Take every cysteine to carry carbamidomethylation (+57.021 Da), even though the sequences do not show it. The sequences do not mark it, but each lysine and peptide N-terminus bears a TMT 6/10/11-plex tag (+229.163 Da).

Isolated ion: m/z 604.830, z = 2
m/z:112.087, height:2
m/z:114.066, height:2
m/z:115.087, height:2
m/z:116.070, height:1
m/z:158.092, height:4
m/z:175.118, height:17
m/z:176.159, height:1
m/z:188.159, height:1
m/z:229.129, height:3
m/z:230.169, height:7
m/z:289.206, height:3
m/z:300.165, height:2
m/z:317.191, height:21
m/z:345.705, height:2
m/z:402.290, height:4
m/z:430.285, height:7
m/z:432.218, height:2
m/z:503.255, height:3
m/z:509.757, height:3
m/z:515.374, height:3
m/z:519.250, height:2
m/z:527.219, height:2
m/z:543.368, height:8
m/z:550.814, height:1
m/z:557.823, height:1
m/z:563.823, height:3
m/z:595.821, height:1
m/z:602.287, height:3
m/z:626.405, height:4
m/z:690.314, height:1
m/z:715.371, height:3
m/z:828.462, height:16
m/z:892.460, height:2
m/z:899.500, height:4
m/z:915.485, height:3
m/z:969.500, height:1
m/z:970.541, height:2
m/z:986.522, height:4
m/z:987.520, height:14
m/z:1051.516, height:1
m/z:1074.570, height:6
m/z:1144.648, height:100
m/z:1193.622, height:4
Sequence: SLLM(ox)SDAAR
Match probability: 99%
Molecular formula: C47[13C]4H90N13[15N]O17S; Theoretical neutral mass: 1207.6434 Da; Bond coverage: 6 of 8; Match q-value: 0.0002; Protein match: Laminin subunit gamma-1 (NEMVEDRAFT_v1g119462, A7SIF3); Organism: Nematostella vectensis; Observed mass: 1207.645 Da; Stretches of unproven order: S1-L2
Peak annotations:
Imm-R-NH3: 112.087
y1-NH3+: 158.092
y1+: 175.118
y2-NH3+: 229.129
tag ion: 230.169
a1+: 289.206
y3-NH3+: 300.165
y3+: 317.191
a2+: 402.290
b2+: 430.285
y4+: 432.218
a3+: 515.374
y5+: 519.250
b3+: 543.368
p-H2O++: 595.821
y6-CH4SO+: 602.287
b4-CH4SO+: 626.405
y7-CH4SO+: 715.371
b6-CH4SO+: 828.462
b6+: 892.460
b7-CH4SO+: 899.500
b8-CH4SO+: 970.541

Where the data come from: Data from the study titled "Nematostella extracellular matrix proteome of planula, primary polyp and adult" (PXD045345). Sample: Nematostella vectensis. Conditions of this sample: material: decellularized mesoglea (extracellular matrix). The enzyme used for digestion was trypsin. Spectra from Q Exactive.